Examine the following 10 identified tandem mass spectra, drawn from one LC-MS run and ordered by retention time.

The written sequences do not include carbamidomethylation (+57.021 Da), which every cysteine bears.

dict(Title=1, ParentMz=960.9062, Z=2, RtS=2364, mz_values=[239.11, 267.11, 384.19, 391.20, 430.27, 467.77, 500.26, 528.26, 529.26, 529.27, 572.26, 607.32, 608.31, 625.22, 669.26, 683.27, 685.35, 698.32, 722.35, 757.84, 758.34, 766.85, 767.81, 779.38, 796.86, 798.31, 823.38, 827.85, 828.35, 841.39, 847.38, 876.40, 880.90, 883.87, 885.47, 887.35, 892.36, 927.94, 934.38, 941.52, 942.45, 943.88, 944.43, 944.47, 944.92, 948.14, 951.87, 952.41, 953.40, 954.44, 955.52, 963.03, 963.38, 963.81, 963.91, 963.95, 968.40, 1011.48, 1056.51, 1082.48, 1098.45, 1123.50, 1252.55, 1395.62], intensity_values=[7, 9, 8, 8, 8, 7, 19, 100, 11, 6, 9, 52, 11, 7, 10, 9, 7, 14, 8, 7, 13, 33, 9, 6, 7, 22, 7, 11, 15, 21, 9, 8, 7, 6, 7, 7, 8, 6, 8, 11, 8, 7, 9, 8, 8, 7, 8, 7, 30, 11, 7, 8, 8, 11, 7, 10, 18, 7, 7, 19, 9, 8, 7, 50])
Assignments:
953.40: y7
798.31: b6
968.40: b8
828.35: y13(2+)+i
827.85: y13(2+)
669.26: b5
572.26: y4
267.11: b2
892.36: y14(2+)
1123.50: y9
1252.55: y10
239.11: a2
883.87: y14-17(2+)
Call: HESWEEAVEHDMEHR (0.90)

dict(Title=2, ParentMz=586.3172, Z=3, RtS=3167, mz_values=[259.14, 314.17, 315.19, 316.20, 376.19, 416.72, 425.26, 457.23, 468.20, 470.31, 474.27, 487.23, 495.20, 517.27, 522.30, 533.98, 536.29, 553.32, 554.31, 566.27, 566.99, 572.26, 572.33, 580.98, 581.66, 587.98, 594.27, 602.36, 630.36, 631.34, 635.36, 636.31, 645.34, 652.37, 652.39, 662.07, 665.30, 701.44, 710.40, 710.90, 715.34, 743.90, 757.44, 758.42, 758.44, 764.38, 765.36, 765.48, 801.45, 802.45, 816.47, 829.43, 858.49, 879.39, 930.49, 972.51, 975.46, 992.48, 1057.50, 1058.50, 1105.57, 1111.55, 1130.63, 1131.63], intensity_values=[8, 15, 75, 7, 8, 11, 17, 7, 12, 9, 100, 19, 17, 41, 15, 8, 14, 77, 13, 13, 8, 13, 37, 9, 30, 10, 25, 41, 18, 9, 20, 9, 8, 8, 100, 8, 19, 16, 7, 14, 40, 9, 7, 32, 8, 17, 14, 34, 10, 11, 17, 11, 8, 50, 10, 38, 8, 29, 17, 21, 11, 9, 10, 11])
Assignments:
652.39: y5
553.32: y4
879.39: b9
765.48: y6
992.48: b10
594.27: b6
635.36: y5-17
665.30: b7
495.20: b5
425.26: y3
764.38: b8
536.29: y4-17
566.27: a6
1105.57: b11
975.46: b10-17
757.44: y13(2+)
Call: GADNHVAVDLIVQHIR (0.99)

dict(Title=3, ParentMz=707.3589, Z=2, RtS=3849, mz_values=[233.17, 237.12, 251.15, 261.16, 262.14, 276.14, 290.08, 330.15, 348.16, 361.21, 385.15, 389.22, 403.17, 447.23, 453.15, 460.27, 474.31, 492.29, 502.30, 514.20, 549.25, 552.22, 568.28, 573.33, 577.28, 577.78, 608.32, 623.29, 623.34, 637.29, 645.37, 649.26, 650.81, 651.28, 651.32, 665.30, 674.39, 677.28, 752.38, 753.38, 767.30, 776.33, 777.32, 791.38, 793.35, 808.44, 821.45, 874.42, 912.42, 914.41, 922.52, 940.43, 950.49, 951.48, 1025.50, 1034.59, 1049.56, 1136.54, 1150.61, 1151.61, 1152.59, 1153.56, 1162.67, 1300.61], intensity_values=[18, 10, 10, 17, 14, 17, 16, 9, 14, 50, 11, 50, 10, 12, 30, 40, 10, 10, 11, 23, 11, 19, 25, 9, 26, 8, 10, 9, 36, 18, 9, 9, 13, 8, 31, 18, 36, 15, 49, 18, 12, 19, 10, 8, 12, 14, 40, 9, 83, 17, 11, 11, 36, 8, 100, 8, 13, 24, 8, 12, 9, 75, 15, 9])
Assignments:
1025.50: y8
912.42: y7
1153.56: y9
389.22: b3
361.21: y3
752.38: y6
460.27: y4
623.34: y5
453.15: int(CEY)
577.28: y9(2+)
568.28: y9-18(2+)
1136.54: y9-17
233.17: a2
276.14: int(FQ)
261.16: b2
290.08: int(CE)
262.14: y2
650.81: y10(2+)
385.15: int(LCE-18)
549.25: int(FQLC)
502.30: b4
474.31: a4
403.17: int(LCE)
1152.59: b9
1300.61: y10
791.38: b6
Call: IFQLCEYVVDK (0.99)
Another precursor seems to contribute: YTTVEFTGDILR, 2+, precursor 707.86. Ions: y5 573.33, y6 674.39, y7 821.45, y8 950.49, y9 1049.56, y10 1150.61

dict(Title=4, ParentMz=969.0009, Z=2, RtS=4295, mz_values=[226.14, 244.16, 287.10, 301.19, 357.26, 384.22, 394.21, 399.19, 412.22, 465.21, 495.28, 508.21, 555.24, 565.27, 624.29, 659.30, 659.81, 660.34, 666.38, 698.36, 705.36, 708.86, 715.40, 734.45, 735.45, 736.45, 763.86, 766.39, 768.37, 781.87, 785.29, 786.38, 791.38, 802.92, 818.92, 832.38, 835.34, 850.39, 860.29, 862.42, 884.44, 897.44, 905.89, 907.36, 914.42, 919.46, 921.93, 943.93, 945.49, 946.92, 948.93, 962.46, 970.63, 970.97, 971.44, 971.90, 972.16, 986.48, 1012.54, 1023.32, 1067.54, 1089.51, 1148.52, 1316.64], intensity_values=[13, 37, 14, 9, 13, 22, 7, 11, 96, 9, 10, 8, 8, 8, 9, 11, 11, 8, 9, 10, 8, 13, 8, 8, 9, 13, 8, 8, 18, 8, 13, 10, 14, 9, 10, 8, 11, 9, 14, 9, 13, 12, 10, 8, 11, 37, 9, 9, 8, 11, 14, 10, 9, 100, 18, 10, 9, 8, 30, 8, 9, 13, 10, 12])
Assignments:
412.22: b4
244.16: y2
919.46: y16(2+)
1012.54: y8
384.22: a4
357.26: y3
1316.64: b12
818.92: y14-17(2+)
862.42: y15-17(2+)
624.29: b6
734.45: y6
394.21: b4-18
Call: VPSQPDTSIYDLYTIPK (0.99)

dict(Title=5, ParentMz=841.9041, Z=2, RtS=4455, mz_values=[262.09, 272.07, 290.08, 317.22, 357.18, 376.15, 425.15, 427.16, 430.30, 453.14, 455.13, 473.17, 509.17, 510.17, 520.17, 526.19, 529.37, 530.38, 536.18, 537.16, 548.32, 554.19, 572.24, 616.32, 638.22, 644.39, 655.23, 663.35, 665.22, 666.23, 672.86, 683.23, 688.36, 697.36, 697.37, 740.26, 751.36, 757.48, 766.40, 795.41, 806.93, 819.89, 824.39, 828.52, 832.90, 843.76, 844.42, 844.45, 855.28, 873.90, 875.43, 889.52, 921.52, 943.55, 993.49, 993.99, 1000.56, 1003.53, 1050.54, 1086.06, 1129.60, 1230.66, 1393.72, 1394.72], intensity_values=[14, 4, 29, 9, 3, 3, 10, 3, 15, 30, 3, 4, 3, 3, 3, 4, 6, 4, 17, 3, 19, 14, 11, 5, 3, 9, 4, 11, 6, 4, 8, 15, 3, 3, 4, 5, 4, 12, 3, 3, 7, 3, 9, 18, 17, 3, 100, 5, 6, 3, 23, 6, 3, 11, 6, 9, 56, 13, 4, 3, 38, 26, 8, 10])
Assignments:
1000.56: y10
1129.60: y11
453.14: b3
290.08: b2
1230.66: y12
828.52: y8
536.18: b4-18
832.90: parent-18(2+)
430.30: y4
683.23: b5
262.09: a2
554.19: b4
757.48: y7
943.55: y9
1394.72: y13+i
425.15: a3
317.22: y3
644.39: y6
1393.72: y13
855.28: b7
665.22: b5-18
529.37: y5
740.26: b6
526.19: a4
655.23: a5
272.07: b2-18
697.37: y13(2+)
357.18: int(GDAL)
688.36: y13-18(2+)
Call: CEYTEGDALDVLGLK (0.99)

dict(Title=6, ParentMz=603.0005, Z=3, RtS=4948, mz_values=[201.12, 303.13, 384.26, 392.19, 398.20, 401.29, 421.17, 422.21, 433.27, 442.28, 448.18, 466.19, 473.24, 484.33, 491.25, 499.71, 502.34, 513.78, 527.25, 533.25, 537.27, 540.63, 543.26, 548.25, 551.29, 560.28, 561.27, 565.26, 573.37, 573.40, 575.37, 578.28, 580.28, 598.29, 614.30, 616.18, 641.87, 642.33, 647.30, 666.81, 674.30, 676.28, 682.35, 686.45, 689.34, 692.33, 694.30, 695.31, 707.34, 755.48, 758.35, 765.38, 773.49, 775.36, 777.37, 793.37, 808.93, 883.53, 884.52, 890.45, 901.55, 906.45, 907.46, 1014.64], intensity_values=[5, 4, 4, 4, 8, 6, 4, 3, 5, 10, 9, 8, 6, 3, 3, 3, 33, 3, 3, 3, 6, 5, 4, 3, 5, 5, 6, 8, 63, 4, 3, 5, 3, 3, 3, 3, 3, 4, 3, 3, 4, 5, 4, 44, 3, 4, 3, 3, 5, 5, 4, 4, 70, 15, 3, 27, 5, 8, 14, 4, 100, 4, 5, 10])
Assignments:
901.55: y8
773.49: y7
573.37: y5
686.45: y6
502.34: y4
793.37: b7
775.36: b7-18
884.52: y8-17
1014.64: y9
442.28: y8-18(2+)
883.53: y8-18
466.19: int(YSNT)
473.24: b4-18
401.29: y3
560.28: b5-18
201.12: a2
578.28: b5
755.48: y7-18
303.13: int(SNT)
384.26: y3-17
765.38: a7
692.33: b6
906.45: b8
674.30: b6-18
484.33: y4-18
491.25: b4
Call: EVVYSNTIQSLATIIR (0.99)

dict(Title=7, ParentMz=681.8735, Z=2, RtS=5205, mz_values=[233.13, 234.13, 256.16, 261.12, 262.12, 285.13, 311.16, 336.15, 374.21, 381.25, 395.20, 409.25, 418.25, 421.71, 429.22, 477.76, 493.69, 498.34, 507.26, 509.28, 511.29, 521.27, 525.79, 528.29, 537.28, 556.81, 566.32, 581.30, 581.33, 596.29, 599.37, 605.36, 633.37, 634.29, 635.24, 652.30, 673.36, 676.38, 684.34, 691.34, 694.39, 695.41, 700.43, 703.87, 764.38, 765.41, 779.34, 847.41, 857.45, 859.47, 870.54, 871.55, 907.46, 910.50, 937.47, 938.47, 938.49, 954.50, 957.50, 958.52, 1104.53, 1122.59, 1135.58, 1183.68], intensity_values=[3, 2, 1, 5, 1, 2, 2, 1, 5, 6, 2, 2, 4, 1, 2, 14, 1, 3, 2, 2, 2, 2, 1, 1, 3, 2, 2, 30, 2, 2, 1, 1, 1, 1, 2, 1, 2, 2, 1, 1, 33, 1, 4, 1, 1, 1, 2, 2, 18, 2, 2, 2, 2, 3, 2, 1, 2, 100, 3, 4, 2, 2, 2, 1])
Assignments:
954.50: y8
694.39: y6
581.30: y5
857.45: y7
477.76: y8(2+)
381.25: a4
374.21: int(IPY)
261.12: int(PY)
233.13: int(PY-28)
409.25: b4
937.47: y8-17
676.38: y6-18
673.36: parent-17(2+)
765.41: b7-17
Call: [Gln->pyro-Glu]-QALIPYLYTAAR (0.90)

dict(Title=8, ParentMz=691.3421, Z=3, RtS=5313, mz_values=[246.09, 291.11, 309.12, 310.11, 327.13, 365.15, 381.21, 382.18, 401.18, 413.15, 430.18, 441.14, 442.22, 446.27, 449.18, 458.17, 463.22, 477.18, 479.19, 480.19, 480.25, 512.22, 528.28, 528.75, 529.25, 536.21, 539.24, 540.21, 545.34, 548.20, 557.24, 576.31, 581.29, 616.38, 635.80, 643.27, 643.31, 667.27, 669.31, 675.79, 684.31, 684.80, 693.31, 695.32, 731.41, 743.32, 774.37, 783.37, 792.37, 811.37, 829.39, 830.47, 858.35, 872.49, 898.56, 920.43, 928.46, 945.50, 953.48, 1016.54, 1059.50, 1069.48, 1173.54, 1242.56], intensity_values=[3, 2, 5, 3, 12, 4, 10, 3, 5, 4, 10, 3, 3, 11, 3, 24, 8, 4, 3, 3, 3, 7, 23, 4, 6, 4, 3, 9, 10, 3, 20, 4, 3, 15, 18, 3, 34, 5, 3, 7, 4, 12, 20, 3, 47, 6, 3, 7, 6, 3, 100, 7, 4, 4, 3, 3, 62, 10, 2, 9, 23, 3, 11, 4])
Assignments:
731.41: y7
616.38: y6
446.27: y4
545.34: y5
945.50: y9
1016.54: y10
463.22: b4
830.47: y8
792.37: b7
1242.56: b11
576.31: b5
774.37: b7-18
Call: ISFDLSEYTADVDAVGTLR (0.99)

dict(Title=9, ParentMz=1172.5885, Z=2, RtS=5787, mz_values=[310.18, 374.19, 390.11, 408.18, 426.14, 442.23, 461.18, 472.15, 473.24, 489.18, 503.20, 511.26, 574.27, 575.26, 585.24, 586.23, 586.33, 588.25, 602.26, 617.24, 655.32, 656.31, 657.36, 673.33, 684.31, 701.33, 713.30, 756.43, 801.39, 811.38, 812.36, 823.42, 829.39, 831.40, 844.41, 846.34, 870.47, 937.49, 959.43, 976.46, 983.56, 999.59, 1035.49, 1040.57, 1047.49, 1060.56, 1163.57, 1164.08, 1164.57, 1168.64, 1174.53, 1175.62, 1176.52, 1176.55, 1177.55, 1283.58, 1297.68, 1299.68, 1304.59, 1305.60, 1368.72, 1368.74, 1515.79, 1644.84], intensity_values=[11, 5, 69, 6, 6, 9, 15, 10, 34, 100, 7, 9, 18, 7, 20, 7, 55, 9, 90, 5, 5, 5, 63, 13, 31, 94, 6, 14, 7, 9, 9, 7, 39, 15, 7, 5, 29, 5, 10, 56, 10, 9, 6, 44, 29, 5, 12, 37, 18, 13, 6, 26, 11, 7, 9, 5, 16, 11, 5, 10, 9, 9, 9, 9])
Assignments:
489.18: b4
701.33: b6
602.26: b5
390.11: b3
657.36: y5
976.46: b8
586.33: y4
1040.57: y9
829.39: b7
1164.08: parent-17(2+)
473.24: y3
684.31: b6-17
1047.49: b9
870.47: y7
585.24: b5-17
1297.68: y11
461.18: a4
756.43: y6
673.33: a6
1168.64: y10
1163.57: parent-18(2+)
310.18: y2
472.15: b4-17
959.43: b8-17
983.56: y8
812.36: b7-17
442.23: int(NDVI)
511.26: int(ALYY)
1515.79: y13
1368.72: y12
811.38: b7-18
1177.55: b10+i
1176.55: b10
801.39: a7
1304.59: b11
Call: CNDVIVQFAEQGLNVALYYK (0.99)

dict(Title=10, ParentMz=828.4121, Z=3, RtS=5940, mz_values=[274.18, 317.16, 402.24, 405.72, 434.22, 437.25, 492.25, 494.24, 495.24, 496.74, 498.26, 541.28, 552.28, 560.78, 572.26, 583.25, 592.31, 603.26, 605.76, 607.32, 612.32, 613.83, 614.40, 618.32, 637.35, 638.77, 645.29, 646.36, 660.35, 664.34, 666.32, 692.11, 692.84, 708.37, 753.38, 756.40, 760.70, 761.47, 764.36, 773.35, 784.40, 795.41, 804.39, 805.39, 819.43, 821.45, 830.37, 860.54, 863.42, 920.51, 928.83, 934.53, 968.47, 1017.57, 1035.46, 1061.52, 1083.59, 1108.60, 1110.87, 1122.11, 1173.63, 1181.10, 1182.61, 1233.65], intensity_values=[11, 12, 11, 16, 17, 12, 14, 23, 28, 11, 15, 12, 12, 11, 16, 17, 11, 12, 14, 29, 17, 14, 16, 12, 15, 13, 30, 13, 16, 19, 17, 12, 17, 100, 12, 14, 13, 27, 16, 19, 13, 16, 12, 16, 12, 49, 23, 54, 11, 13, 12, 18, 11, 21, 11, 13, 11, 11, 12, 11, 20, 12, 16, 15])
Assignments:
708.37: y6
821.45: y7
645.29: b6
607.32: y5
830.37: b8
494.24: y4
1017.57: y9-64
773.35: b7
934.53: y8
1182.61: y10
541.28: y9(2+)
Call: AMLEEAQGPINFTM[Oxidation]LLTLFGDR (0.90)

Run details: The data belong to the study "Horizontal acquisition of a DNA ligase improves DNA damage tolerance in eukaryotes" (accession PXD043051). organism=Adineta vaga. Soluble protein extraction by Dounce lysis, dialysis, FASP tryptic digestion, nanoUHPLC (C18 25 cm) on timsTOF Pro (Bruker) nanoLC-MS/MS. Conditions of this sample: material: whole animal soluble protein extract. Digestion protease: trypsin. Data were collected on timsTOF Pro.